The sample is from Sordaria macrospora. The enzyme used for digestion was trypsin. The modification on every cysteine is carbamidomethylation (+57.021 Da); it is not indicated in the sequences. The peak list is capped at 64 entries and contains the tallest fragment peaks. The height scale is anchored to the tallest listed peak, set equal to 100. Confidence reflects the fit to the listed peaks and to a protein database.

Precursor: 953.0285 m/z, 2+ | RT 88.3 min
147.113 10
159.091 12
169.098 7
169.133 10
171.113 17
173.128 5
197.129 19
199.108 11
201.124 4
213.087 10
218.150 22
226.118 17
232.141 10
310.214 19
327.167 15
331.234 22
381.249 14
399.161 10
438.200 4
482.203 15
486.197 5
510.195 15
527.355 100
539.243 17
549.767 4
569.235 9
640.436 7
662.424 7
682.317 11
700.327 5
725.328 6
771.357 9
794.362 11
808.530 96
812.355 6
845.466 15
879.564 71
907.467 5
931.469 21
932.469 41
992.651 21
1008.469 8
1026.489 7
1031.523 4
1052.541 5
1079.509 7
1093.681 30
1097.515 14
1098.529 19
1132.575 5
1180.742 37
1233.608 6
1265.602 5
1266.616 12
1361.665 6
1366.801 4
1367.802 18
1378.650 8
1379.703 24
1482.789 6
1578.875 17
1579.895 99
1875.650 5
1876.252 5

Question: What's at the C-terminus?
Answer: Lysine, i.e. K.

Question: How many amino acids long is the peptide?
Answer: Residue count: 18.

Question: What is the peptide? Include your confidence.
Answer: TPQPDWSTIAPALPVLAK 99%

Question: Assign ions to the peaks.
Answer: y1 (147.11), y2 (218.15), y3 (331.23), y5 (527.36), y6 (640.44), y8 (808.53), y9 (879.56), y10 (992.65), y12 (1180.74), y13 (1366.80), y15 (1578.88), b2 (199.11), b3 (327.17), b5 (539.24), b6 (725.33), b7 (812.36), b9 (1026.49), b10 (1097.52), b12 (1265.60), y2-NH3 (201.12), y16-NH3++ (845.47), b9-H2O (1008.47), b10-H2O (1079.51), b13-NH3 (1361.67), a2 (171.11), internal-AP (169.10), internal-PV-CO (169.13), internal-PV (197.13), internal-PD (213.09), internal-PQ (226.12), internal-LPV (310.21), internal-ALPV (381.25), internal-PQPD (438.20), internal-PDWS (486.20), internal-PDWSTI (700.33), imm. W (159.09)

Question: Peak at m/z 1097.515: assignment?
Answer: You are looking at b10 at m/z 1097.515, which corresponds to the first 10 residues (TPQPDWSTIA), charge 1+.

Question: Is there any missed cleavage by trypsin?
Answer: No missed cleavages.